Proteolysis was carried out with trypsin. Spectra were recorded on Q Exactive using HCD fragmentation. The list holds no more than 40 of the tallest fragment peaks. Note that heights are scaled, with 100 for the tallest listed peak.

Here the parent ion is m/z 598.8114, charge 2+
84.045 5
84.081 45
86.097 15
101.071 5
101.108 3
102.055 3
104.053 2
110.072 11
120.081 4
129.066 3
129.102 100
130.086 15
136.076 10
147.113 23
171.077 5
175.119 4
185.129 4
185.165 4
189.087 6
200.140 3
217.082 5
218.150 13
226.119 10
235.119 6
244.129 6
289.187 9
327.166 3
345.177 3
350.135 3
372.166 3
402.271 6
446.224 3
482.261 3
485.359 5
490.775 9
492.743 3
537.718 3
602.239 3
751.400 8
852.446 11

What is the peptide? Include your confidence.
TDKTGYELAAK
Estimated confidence: very high, 99%

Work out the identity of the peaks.
129.102 (y1-H2O+), 84.081 (imm K-NH3), 147.113 (y1+), 130.086 (y1-NH3+), 86.097 (imm L/I), 218.150 (y2+), 852.446 (y8+), 136.076 (imm Y), 289.187 (y3+), 490.775 (y9++), 751.400 (y7+), 189.087 (a2+), 402.271 (y4+), 84.045 (imm E-H2O), 217.082 (b2+), 327.166 (b3-H2O+), 345.177 (b3+), 446.224 (b4+), 101.108 (imm K), 200.140 (y2-H2O+), 482.261 (y9-NH3++), 102.055 (imm E), 350.135 (internal GYE)

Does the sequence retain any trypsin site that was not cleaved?
Yes, 1; the enzyme did not cut after K3.